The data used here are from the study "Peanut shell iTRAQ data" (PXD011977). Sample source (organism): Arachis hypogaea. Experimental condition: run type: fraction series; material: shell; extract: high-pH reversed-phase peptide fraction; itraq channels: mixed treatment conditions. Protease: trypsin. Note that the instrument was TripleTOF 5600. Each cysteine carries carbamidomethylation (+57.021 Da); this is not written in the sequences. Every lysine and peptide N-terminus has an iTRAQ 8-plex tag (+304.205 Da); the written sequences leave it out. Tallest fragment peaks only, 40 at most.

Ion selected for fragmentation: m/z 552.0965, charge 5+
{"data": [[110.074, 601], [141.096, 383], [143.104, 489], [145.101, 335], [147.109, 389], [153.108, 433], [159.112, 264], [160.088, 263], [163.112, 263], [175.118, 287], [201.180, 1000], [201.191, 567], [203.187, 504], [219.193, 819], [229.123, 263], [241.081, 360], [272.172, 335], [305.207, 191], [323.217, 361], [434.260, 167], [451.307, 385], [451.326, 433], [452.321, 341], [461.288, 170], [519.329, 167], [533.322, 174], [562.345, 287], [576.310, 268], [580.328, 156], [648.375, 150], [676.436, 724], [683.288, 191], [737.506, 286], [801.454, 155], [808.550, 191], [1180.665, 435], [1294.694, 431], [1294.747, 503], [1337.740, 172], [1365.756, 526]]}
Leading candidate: KAQEDNAVGSVEEDPQK (90%)
Explained intensity: 21%
Bond coverage: 7 of 16
Protein's organism: Arachis hypogaea
Stretches of unproven order: Q3-E4, N6-A7, V8-D14, P15-Q16
Explained peaks: {"451.326": "y1", "533.322": "b4^2+", "562.345": "y2-NH3", "676.436": "y3", "737.506": "b1", "808.550": "b2", "1180.665": "b5", "1365.756": "b7"}